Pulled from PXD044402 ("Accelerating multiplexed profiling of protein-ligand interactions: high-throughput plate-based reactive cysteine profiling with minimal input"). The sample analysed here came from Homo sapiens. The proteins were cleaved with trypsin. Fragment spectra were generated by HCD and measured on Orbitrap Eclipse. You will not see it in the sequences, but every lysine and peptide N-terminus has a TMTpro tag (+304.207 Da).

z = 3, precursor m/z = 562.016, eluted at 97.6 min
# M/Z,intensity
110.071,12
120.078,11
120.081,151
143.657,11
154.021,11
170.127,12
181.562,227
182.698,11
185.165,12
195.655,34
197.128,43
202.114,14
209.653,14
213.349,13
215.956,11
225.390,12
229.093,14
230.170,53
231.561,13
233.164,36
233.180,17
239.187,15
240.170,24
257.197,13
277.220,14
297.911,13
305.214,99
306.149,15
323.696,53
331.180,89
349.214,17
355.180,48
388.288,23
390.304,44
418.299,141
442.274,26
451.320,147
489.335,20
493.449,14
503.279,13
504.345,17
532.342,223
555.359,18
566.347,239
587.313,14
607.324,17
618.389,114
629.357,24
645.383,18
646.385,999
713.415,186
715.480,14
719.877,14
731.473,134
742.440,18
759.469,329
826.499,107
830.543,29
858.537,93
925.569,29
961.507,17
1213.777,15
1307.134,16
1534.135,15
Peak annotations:
- F immonium, 120.08
- int NN, 229.09
- cleaved tag, 305.21
- a1, 390.30
- b1, 418.30
- y1, 451.32
- a2, 504.35
- b2, 532.34
- y2, 566.35
- a3, 618.39
- b3-NH3, 629.36
- b3, 646.39
- y3, 713.42
- a4, 731.47
- b4-NH3, 742.44
- b4, 759.47
- y4, 826.50
- a5, 830.54
- b5, 858.54
- y5, 925.57
Top candidate: LNNLVLFDK - high
Modifications: only the fixed ones; Calculated mass: 1683.0216 Da; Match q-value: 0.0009